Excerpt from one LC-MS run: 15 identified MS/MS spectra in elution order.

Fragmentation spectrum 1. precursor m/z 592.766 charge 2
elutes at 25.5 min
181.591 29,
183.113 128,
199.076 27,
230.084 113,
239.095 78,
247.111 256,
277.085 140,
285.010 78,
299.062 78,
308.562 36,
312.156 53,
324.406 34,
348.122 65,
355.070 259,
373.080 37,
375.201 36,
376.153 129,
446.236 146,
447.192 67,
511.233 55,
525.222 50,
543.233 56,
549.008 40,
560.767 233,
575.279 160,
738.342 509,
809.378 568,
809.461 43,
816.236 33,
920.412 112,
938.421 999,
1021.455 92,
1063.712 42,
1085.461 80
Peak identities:
y3	375.201
y4	446.236
y5	575.279
y6	738.342
y7	809.378
y8	938.421
y9	1085.461
y9++	543.233
b2	247.111
b3	376.153
b4	447.192
y8-H2O	920.412
y9-CH4SO	1021.455
y9-CH4SO++	511.233
b2-CH4SO	183.113
b3-CH4SO	312.156
p-CH4SO++	560.767
internal M[+15.9949]E	277.085
internal M[+15.9949]EA	348.122
Proposed peptides: {"VM[+15.9949]EAYEAAER": "99%"}
Chemical formula: C49H77N13O19S
Intensity explained: 80%
Source protein: NADH:ubiquinone reductase (non-electrogenic) (ndh, Q8KFF8)
Residues: 136-145
Organism: Chlorobaculum tepidum
Measured neutral mass: 1183.517 Da

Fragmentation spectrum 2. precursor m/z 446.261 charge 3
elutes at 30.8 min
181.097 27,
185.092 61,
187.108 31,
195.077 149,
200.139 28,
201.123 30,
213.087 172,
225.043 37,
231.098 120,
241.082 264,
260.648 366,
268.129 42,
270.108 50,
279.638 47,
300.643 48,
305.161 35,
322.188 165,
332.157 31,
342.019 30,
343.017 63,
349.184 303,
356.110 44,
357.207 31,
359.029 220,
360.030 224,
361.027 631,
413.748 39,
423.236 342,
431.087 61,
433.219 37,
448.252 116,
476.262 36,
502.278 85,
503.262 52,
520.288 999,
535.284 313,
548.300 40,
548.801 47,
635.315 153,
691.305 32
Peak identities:
y6++	357.207
y7++	413.748
y10++	548.300
y10++ iso1	548.801
Proposed peptides: {"LKPGDIPADVRR": "90%"}
Chemical formula: C58H101N19O17
Intensity explained: 3%
Source protein: Sulfate adenylyltransferase (sat, Q8KE30)
Residues: 230-241
Organism: Chlorobaculum tepidum
Measured neutral mass: 1335.761 Da

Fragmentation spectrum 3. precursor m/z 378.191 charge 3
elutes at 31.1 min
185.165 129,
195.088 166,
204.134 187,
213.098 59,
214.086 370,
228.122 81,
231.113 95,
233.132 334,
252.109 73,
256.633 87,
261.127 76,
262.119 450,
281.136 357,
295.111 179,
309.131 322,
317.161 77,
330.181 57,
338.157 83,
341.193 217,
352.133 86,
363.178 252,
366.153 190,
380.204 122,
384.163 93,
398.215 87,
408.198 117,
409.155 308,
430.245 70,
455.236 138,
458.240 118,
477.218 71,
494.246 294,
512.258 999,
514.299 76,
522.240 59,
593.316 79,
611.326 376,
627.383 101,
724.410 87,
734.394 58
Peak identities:
y2	204.134
y3	341.193
y4	398.215
y5	455.236
y5++	228.122
y6	512.258
y6++	256.633
y7	611.326
y8	724.410
b3	262.119
b4	409.155
b5	522.240
y4-H2O	380.204
b5-CH4SO	458.240
a5	494.246
internal GH	195.088
internal M[+15.9949]I-CO	233.132
internal GGH	252.109
internal M[+15.9949]I	261.127
internal FM[+15.9949]	295.111
internal GGGH	309.131
internal GFM[+15.9949]	352.133
internal FM[+15.9949]I	408.198
Proposed peptides: {"GGFM[+15.9949]IVGGGHGK": "99%"}
Chemical formula: C49H77N15O14S
Intensity explained: 69%
Source protein: Ysc84 actin-binding domain-containing protein (CT2216, Q8KAE7)
Residues: 81-92
Organism: Chlorobaculum tepidum
Measured neutral mass: 1131.551 Da

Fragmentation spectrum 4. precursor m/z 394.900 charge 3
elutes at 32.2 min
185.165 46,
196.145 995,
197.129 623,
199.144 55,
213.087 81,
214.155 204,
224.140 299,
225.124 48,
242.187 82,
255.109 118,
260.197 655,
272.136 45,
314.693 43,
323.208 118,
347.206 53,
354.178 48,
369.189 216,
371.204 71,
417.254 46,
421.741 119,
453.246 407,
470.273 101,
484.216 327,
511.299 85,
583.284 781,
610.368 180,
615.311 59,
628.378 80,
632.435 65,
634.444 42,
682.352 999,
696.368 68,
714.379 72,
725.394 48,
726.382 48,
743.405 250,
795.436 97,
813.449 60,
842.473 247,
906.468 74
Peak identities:
y2	260.197
y5	628.378
y5++	314.693
y6	743.405
y7	842.473
y7++	421.741
y2-H2O	242.187
y5-H2O	610.368
y6-H2O	725.394
y6-NH3	726.382
b2-H2O	224.140
b2-NH3	225.124
b3-H2O	323.208
b6-H2O++	347.206
b8-NH3	906.468
b8-H2O++	453.246
a2	214.155
internal DRP	369.189
internal VDR	371.204
internal VVDR	470.273
internal DRPD	484.216
Proposed peptides: {"QIVVDRPDLK": "90%"}
Chemical formula: C52H91N15O16
Intensity explained: 46%
Source protein: ATP-dependent zinc metalloprotease FtsH (ftsH-1, Q8KG41)
Residues: 362-371
Organism: Chlorobaculum tepidum
Measured neutral mass: 1181.678 Da

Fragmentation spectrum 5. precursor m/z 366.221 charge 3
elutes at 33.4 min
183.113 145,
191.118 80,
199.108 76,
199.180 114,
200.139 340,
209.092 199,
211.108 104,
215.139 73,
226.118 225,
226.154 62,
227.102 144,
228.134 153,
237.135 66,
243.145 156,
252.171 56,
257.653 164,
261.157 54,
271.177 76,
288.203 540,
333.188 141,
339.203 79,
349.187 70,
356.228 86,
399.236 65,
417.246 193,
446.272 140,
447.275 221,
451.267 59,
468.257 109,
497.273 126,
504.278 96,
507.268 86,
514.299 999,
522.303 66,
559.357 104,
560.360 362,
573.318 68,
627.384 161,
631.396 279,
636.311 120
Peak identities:
y2	288.203
y3	417.246
y4	514.299
y4++	257.653
y5	627.384
b2	228.134
y2-NH3	271.177
y3-H2O	399.236
y4-NH3	497.273
b2-NH3	211.108
a2	200.139
internal PE-CO	199.108
internal PE-H2O	209.092
internal PE	227.102
internal NK	243.145
internal INK	356.228
Proposed peptides: {"NINKIPELR": "99%"}
Chemical formula: C48H85N15O14
Intensity explained: 55%
Source protein: Protein translocase subunit SecY (secY, Q8KAJ1)
Residues: 9-17
Organism: Chlorobaculum tepidum
Measured neutral mass: 1095.641 Da

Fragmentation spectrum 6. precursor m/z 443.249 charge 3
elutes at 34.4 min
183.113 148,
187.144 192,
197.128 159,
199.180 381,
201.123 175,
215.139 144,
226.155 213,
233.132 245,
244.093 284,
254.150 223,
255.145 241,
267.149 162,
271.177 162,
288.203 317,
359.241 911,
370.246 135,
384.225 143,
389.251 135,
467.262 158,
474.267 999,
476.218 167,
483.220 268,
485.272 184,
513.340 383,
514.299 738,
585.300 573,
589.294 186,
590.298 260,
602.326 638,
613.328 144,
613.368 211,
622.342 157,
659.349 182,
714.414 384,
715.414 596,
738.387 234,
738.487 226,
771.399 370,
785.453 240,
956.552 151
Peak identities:
y2	288.203
y3	359.241
y4	474.267
y5	602.326
y6	715.414
y8	956.552
b2	244.093
b4	485.272
b5	613.328
y2-NH3	271.177
y5-NH3	585.300
b4-H2O	467.262
internal QKL	370.246
Proposed peptides: {"DQKLQIQDAIR": "99%"}
Chemical formula: C56H98N18O19
Intensity explained: 44%
Source protein: LipD protein, putative (CT2049, Q8KAV2)
Residues: 225-235
Organism: Chlorobaculum tepidum
Measured neutral mass: 1326.725 Da

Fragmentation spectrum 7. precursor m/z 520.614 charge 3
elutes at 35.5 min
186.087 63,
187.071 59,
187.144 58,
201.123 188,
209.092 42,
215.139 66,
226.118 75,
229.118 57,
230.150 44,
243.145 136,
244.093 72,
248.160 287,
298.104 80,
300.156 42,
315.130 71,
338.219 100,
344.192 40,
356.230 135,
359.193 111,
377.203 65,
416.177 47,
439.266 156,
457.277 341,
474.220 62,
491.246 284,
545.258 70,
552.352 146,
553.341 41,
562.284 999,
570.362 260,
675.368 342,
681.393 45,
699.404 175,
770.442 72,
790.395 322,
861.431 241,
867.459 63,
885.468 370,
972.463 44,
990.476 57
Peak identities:
y2	248.160
y3	377.203
y4	491.246
y5	562.284
y6	675.368
y7	790.395
y8	861.431
y9	990.476
b2	243.145
b3	356.230
b4	457.277
b5	570.362
b6	699.404
b7	770.442
b8	885.468
y2-H2O	230.150
y3-H2O	359.193
y4-NH3	474.220
y5-NH3	545.258
y9-H2O	972.463
b2-NH3	226.118
b3-H2O	338.219
b4-H2O	439.266
b5-H2O	552.352
b6-H2O	681.393
b8-H2O	867.459
internal AN	186.087
internal AD	187.071
internal LT-CO	187.144
internal DI-CO	201.123
internal LT	215.139
internal DI	229.118
internal NE	244.093
internal ADI	300.156
internal ANE	315.130
internal ANET	416.177
Proposed peptides: {"NKLTIEADIANETK": "99%"}
Chemical formula: C66H114N18O25
Intensity explained: 97%
Source protein: Bacteriochlorophyll a protein (fmoA, Q46393)
Residues: 80-93
Organism: Chlorobaculum tepidum
Measured neutral mass: 1558.820 Da

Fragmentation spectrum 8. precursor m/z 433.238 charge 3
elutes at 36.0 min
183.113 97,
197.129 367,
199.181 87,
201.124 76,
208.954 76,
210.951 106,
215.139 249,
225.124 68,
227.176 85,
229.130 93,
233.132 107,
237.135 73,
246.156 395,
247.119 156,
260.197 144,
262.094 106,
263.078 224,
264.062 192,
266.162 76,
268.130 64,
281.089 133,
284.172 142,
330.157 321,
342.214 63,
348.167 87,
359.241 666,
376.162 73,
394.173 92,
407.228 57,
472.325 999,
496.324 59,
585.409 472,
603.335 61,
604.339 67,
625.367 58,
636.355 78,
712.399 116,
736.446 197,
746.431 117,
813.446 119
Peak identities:
y2	284.172
y4	496.324
y5	625.367
y6	712.399
y7	813.446
y7++	407.228
y2-H2O	266.162
b2-H2O	225.124
a2	215.139
Proposed peptides: {"ELEITSEVIHK": "90%"}
Chemical formula: C57H96N14O20
Intensity explained: 14%
Source protein: Pyruvate, phosphate dikinase (ppd, Q8KBV0)
Residues: 756-766
Organism: Chlorobaculum tepidum
Measured neutral mass: 1296.692 Da

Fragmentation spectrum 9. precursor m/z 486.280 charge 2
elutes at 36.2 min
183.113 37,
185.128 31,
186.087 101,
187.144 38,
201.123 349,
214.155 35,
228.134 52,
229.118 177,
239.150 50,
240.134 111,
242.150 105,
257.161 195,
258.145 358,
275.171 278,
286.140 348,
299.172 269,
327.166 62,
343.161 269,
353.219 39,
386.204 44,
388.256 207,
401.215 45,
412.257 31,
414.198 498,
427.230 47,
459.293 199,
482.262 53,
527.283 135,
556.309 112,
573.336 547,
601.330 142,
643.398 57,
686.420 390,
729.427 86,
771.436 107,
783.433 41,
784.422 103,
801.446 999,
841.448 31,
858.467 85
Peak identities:
y2	275.171
y3	388.256
y4	459.293
y5	573.336
y6	686.420
y7	801.446
b3	286.140
y2-H2O	257.161
y5-NH3	556.309
y7-H2O	783.433
y7-NH3	784.422
a3	258.145
internal AL	185.128
internal NA	186.087
internal LD-CO	201.123
internal LQ-CO	214.155
internal IN	228.134
internal LD	229.118
internal LQ	242.150
internal INA	299.172
internal DIN	343.161
internal INAL	412.257
internal DINA	414.198
internal NALQ	427.230
Proposed peptides: {"GLDINALQK": "99%"}
Chemical formula: C42H74N12O14
Intensity explained: 84%
Source protein: Transcription termination factor Rho (rho, Q8KFQ8)
Residues: 9-17
Organism: Chlorobaculum tepidum
Measured neutral mass: 970.545 Da

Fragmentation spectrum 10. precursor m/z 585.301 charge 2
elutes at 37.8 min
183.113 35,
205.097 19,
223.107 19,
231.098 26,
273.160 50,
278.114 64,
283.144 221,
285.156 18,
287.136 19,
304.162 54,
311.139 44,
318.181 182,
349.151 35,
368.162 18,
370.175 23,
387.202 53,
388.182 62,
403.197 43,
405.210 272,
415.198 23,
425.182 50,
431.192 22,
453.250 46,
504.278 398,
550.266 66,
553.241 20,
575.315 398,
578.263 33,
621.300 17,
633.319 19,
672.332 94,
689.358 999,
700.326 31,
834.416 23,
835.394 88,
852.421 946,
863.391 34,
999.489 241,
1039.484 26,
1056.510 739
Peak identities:
y2	304.162
y3	405.210
y4	504.278
y5	575.315
y6	689.358
y7	852.421
y8	999.489
y9	1056.510
b3	318.181
y2-NH3	287.136
y3-H2O	387.202
y3-NH3	388.182
y6-NH3	672.332
y7-H2O	834.416
y7-NH3	835.394
y9-NH3	1039.484
b5-NH3	578.263
internal GF	205.097
internal TE	231.098
internal YN	278.114
internal FY-CO	283.144
internal NAV	285.156
internal FY	311.139
internal YNA	349.151
internal GFY	368.162
internal FYN	425.182
Proposed peptides: {"LGFYNAVTER": "99%"}
Chemical formula: C53H80N14O16
Intensity explained: 92%
Source protein: Glycosyl transferase (CT1882, Q8KBA7)
Residues: 68-77
Organism: Chlorobaculum tepidum
Measured neutral mass: 1168.587 Da

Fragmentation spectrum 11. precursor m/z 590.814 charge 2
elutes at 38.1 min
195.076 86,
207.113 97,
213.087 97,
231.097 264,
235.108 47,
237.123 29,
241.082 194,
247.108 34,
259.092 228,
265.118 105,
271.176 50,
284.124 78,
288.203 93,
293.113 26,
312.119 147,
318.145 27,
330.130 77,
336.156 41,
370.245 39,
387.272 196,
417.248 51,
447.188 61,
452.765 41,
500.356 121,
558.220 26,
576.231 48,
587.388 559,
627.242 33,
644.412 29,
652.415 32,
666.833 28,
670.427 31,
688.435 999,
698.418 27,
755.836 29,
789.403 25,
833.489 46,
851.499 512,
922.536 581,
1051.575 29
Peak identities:
y2	288.203
y3	387.272
y4	500.356
y5	587.388
y6	688.435
y7	851.499
y8	922.536
y9	1051.575
b2	259.092
b3	330.130
y2-NH3	271.176
y3-NH3	370.245
y6-H2O	670.427
y7-H2O	833.489
y7-H2O++	417.248
y8-H2O++	452.765
b2-H2O	241.082
b3-H2O	312.119
b5-H2O	576.231
a2	231.097
internal AY-CO	207.113
internal AY	235.108
internal YT-CO	237.123
internal YT-H2O	247.108
internal YT	265.118
internal AYT-H2O	318.145
internal AYT	336.156
Proposed peptides: {"EEAYTSIVLR": "99%"}
Chemical formula: C52H85N13O18
Intensity explained: 89%
Source protein: Oxidoreductase, FAD-binding (CT1139, Q8KDB5)
Residues: 962-971
Organism: Chlorobaculum tepidum
Measured neutral mass: 1179.613 Da

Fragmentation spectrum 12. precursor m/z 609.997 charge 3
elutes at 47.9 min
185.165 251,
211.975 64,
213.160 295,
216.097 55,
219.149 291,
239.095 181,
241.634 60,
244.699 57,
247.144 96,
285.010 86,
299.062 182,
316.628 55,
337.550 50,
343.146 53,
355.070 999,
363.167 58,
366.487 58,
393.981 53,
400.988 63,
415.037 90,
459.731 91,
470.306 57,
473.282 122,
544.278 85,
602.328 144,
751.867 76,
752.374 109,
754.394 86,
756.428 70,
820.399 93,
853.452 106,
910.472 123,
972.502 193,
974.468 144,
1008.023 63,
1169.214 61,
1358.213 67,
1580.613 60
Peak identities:
y4	473.282
y5	602.328
y7	820.399
y9	974.468
y15++	751.867
b2	213.160
y8-CH4SO	853.452
y9-CH4SO	910.472
a2	185.165
y15++ iso1	752.374
Proposed peptides: {"VLIPGVGAFGPAM[+15.9949]EALNR": "90%"}
Chemical formula: C82H134N22O23S
Intensity explained: 30%
Source protein: Imidazole glycerol phosphate synthase subunit HisH (hisH, Q8KF56)
Residues: 41-58
Organism: Chlorobaculum tepidum
Measured neutral mass: 1826.969 Da

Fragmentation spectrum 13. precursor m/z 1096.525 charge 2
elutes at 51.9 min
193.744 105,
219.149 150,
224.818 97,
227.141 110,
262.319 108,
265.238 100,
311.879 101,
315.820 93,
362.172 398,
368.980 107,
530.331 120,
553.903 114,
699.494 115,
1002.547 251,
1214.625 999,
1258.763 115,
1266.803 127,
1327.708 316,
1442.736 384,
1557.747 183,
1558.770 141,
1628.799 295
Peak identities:
y4	530.331
y8	1002.547
y10	1214.625
y11	1327.708
y12	1442.736
y14	1628.799
b3	362.172
a2	219.149
Proposed peptides: {"FVDAMADDLPDETIEEIIR": "90%"}
Chemical formula: C95H150N22O35S
Intensity explained: 64%
Source protein: Magnesium-protoporphyrin IX monomethyl ester oxidative cyclase, 66 kDa subunit (bchE, H2VFK1)
Residues: 43-61
Organism: Chlorobaculum tepidum
Measured neutral mass: 2191.035 Da

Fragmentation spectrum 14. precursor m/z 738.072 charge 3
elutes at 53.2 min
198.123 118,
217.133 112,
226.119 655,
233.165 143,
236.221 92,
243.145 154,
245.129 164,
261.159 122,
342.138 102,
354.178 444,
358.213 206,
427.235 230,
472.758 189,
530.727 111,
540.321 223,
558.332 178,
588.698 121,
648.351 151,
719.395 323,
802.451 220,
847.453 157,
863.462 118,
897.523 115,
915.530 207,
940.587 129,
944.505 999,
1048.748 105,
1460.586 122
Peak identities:
y6	648.351
y7	719.395
y8	847.453
y9	944.505
y9++	472.758
b3	358.213
b5	558.332
b7	802.451
b8	915.530
b4-H2O	427.235
b5-H2O	540.321
b8-H2O	897.523
internal PQ-CO	198.123
internal PF-CO	217.133
internal PQ	226.119
internal FL-CO	233.165
internal PF	245.129
internal FL	261.159
internal PQQ	354.178
Proposed peptides: {"LPFSLPFLPQQPQATASLEK": "90%"}
Chemical formula: C104H162N24O29
Intensity explained: 82%
Source protein: Chlorosome protein I (csmI, O68988)
Residues: 214-233
Organism: Chlorobaculum tepidum
Measured neutral mass: 2211.194 Da

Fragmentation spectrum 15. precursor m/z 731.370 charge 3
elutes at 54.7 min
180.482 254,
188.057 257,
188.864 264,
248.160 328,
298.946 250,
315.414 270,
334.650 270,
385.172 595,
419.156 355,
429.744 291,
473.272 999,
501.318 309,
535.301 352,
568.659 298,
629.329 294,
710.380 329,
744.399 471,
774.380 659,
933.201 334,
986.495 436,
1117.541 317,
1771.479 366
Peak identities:
y2	248.160
y4	473.272
y7	774.380
b4	419.156
b7	744.399
y7-CH4SO	710.380
y9-CH4SO	986.495
Proposed peptides: {"M[+15.9949]VDGVLLLVDAFEGPM[+15.9949]PQTK": "90%"}
Chemical formula: C97H158N22O31S2
Intensity explained: 43%
Source protein: Large ribosomal subunit assembly factor BipA (typA, Q8KCJ5)
Residues: 93-112
Organism: Chlorobaculum tepidum
Measured neutral mass: 2191.088 Da

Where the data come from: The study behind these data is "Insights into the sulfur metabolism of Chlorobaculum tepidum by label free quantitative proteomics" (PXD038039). The sample derives from Chlorobaculum tepidum TLS. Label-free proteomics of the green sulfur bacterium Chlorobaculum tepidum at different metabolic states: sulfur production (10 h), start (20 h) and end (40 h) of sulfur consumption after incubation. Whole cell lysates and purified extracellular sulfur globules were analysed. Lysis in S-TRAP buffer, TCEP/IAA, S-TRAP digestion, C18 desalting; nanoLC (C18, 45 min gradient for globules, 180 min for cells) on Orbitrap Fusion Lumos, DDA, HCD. Recorded for this sample: material: extracellular sulfur globules; time: 40 hours post incubation. The proteins underwent trypsin digestion. Which fragmentation method? HCD.